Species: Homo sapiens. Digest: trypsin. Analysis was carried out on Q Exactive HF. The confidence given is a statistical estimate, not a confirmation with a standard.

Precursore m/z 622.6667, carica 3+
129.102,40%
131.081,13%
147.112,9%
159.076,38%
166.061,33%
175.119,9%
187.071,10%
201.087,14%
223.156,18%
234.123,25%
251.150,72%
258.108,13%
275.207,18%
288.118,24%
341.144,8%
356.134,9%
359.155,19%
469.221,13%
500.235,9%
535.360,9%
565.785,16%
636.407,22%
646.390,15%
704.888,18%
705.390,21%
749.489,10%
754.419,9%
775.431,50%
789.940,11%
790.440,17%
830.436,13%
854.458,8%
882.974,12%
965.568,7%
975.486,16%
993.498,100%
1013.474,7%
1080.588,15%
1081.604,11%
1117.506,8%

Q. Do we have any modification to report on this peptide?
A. No modification to report.

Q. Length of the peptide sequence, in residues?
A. Number of residues: 17.

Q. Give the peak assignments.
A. y1 +K (147.112); y2 +K (275.207); y4 +FI (535.360); y5 +T (636.407); y6 +I (749.489); y8 +SE (965.568); y9 +D (1080.588); y12++ +AEK (704.888); y13++ +V (754.419); y14++ +A (789.940); y15++ +E (854.458); y16++ +G (882.974); b2 +TG (159.076); b3 +E (288.118); b4 +A (359.155); b11 (1117.506); y1-H2O (129.102); b4-H2O (341.144); a2 (131.081); int. GEA (258.108); y12++ iso1 (705.390); y14++ iso1 (790.440)

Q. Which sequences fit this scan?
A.
1. TGEAVAEKDSEITFIKK, 99%

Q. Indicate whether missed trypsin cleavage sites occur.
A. Count: 2. Location: after K8 and K16.

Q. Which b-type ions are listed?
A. b2, b3, b4 and b11.